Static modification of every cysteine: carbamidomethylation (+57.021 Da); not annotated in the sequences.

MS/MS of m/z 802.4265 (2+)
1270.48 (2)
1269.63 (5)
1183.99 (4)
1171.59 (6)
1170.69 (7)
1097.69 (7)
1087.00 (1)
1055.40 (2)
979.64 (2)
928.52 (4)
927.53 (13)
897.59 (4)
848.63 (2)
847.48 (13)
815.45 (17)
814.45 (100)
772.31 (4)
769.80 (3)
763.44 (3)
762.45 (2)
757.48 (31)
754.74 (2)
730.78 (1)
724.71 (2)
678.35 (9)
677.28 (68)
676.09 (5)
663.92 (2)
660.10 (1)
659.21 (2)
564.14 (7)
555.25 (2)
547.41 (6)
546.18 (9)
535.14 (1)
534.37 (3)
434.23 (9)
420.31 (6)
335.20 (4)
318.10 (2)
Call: (+27.99)-DLYSGLIGPLIVCR
Confidence: 90%
Modified residues: formylation on the N-terminus
Molecular formula: C72H118N18O21S
Calculated monoisotopic mass: 1602.8440 Da
Intensity explained: 87%
Bond coverage: 8 of 13
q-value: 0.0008
Protein match: Ceruloplasmin (CP, P00450)
Organism: Homo sapiens
Measured neutral mass: 1602.838 Da
Order not fixed by the main ion series: D1-Y3, P9-I11, C13-R14
Ions assigned:
m/z 335.20: y2
m/z 434.23: y3
m/z 757.48: y6
m/z 814.45: y7
m/z 927.53: y8
m/z 1097.69: y10
m/z 420.31: b3
m/z 564.14: b5
m/z 677.28: b6
m/z 847.48: b8
m/z 1170.69: b11
m/z 1269.63: b12
m/z 546.18: b5-H2O
m/z 772.31: b7-H2O
m/z 678.35: b6 13C
m/z 815.45: y7 13C
m/z 848.63: b8 13C
m/z 928.52: y8 13C
m/z 1171.59: b11 13C
m/z 1270.48: b12 13C

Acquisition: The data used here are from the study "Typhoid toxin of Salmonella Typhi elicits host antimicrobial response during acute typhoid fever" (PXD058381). Source species: Homo sapiens. Sample details: material: blood plasma, immunodepleted of 14 abundant proteins. The proteins had been digested by trypsin. Data were collected with CID fragmentation on LTQ Orbitrap Elite. Fragment masses are of low resolution, good to about 0.5 m/z.